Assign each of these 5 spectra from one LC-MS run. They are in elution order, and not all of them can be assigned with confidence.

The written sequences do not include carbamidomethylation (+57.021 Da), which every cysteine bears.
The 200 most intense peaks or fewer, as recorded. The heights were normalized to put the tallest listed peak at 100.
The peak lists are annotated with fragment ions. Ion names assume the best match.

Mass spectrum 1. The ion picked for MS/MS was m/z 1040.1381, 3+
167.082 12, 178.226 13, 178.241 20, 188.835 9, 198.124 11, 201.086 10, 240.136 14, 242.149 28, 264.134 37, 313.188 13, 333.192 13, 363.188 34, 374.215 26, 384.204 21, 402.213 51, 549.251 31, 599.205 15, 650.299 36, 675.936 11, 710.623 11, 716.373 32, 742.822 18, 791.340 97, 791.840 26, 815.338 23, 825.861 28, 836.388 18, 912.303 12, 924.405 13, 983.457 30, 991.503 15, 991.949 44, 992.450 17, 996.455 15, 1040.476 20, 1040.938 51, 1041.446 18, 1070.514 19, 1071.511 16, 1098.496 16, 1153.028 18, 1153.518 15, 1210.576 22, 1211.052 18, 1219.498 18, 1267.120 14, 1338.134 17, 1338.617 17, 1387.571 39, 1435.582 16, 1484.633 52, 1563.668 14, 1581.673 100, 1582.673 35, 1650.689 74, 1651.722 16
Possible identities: not identified

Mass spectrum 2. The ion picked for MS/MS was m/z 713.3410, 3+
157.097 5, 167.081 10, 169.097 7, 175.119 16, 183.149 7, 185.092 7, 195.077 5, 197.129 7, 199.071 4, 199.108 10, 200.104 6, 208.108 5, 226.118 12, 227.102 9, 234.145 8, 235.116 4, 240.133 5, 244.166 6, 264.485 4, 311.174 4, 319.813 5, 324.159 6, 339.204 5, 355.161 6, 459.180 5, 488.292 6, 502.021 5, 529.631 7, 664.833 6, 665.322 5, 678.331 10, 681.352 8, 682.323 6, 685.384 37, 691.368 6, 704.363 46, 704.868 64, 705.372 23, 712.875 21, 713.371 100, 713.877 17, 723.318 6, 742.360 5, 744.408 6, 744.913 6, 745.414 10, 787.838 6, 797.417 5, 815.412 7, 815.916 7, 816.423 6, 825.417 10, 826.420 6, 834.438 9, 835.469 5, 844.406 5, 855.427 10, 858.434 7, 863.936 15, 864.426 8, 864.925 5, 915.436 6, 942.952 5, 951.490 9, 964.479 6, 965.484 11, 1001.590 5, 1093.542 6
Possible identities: no confident match

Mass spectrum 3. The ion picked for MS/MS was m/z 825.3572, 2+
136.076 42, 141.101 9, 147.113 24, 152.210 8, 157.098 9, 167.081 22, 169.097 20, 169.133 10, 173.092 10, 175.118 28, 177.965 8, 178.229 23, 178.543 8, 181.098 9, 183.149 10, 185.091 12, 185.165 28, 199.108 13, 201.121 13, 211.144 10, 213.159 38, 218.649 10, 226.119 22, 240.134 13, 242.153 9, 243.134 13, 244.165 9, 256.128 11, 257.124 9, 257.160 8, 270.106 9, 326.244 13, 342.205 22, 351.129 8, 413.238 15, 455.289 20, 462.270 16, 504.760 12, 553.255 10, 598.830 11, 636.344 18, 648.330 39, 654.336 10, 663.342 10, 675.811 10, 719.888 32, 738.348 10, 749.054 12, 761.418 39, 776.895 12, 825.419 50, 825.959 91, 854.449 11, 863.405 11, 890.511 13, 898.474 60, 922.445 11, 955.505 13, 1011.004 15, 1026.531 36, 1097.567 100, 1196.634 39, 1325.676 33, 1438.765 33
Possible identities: no confident match

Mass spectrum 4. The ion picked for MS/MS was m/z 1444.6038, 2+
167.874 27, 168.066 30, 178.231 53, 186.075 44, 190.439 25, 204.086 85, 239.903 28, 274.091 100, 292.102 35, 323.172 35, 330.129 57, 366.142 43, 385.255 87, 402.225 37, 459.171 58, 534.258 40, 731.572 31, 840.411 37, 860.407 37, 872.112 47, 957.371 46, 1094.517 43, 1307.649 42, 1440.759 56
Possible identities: no peptide assigned

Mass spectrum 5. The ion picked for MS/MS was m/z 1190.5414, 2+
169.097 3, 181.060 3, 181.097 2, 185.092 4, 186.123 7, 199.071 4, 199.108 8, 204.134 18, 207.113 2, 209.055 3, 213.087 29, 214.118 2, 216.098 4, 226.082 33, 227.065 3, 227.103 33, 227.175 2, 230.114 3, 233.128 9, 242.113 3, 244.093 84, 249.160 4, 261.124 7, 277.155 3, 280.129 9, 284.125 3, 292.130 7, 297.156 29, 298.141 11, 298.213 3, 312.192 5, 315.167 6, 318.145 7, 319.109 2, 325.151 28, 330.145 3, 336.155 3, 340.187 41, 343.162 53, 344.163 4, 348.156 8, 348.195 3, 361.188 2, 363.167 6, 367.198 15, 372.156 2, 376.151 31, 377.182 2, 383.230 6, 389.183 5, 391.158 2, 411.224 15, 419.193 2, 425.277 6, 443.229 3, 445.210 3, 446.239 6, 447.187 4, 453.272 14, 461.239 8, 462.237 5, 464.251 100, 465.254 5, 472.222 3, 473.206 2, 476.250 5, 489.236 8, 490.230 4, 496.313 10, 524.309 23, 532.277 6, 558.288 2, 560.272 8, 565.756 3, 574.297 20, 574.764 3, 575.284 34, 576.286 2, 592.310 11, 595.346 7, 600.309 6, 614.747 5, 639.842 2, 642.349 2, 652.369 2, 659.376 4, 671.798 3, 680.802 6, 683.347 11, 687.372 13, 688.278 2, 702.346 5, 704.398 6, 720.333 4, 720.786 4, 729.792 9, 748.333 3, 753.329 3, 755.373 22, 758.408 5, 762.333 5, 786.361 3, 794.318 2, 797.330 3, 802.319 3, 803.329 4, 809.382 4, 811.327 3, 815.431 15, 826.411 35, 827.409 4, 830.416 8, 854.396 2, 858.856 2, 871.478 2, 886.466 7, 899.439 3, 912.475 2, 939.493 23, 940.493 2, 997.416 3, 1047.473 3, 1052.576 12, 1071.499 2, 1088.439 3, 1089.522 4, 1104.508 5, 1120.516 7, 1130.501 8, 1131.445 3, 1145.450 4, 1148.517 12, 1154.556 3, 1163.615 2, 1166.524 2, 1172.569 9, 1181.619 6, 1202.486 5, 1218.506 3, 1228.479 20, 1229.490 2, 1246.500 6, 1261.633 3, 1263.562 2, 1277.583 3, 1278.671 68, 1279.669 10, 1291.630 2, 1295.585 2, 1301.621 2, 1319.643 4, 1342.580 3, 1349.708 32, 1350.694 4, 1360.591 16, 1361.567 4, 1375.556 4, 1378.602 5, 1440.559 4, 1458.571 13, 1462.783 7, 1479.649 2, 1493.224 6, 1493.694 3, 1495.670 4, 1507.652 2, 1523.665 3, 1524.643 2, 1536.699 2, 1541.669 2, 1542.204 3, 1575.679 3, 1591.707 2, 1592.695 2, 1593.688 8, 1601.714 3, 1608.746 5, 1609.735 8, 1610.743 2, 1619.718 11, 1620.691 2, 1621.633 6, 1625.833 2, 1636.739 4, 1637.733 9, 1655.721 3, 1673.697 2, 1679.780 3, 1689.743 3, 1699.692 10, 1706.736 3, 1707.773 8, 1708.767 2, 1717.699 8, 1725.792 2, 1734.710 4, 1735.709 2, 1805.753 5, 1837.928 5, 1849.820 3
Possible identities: no reliable match

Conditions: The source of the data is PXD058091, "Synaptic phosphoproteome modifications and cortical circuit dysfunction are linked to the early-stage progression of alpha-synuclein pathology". Biological source: Mus musculus. Mice were injected in the cortex or striatum with mouse alpha-synuclein preformed fibrils (PFFs) or monomeric alpha-synuclein as control to model early synucleinopathy. Phosphoproteomics of sensorimotor cortex homogenates 3 months post-injection compares PFF- versus monomer-injected animals for each injection site. Proteins were proteolysed with trypsin. Instrument = Orbitrap Fusion Lumos; fragmentation = HCD.